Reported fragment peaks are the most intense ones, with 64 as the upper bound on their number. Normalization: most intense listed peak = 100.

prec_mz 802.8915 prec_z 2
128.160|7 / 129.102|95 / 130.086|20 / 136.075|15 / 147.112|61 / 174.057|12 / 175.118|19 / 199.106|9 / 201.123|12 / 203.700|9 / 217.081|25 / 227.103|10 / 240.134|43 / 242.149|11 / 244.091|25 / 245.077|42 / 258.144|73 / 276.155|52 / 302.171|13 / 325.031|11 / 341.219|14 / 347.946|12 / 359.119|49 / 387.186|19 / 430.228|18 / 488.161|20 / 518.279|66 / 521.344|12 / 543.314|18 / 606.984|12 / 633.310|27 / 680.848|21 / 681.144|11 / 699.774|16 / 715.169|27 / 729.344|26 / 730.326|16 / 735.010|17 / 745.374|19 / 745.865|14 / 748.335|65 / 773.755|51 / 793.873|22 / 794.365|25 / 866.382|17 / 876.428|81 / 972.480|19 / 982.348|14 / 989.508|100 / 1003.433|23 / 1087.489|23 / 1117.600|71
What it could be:
#1 DENEKLKDDLEEK	0.90
Formula: C66H109N17O29
Mass error: +6.7 ppm
Matched intensity: 69%
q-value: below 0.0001
Protein match: Tropomyosin (MEDL_61074, A0A8S3V3P1)
Position in protein: 22-34
Taxon: Mytilus edulis
Precursor neutral mass: 1603.768 Da
Explained peaks:
147.112,y1+
276.155,y2+
518.279,y4+
633.310,y5+
748.335,y6+
876.428,y7+
989.508,y8+
1117.600,y9+
680.848,y11++
745.374,y12++
245.077,b2+
359.119,b3+
488.161,b4+
729.344,b6+
1087.489,b9+
129.102,y1-H2O+
130.086,y1-NH3+
258.144,y2-H2O+
387.186,y3-H2O+
730.326,y6-H2O+
217.081,a2+
793.873,p-H2O++
794.365,p-NH3++
244.091,int EN

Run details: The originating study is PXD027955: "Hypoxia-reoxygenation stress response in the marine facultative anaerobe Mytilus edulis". Material from Mytilus edulis was analysed. Conditions of this sample: material: digestive gland mitochondria; extract: phosphoprotein enrichment; treatment: hypoxia-reoxygenation (10 min anoxia, 15 min reoxygenation). Proteins were digested with trypsin. These spectra were measured on Q Exactive.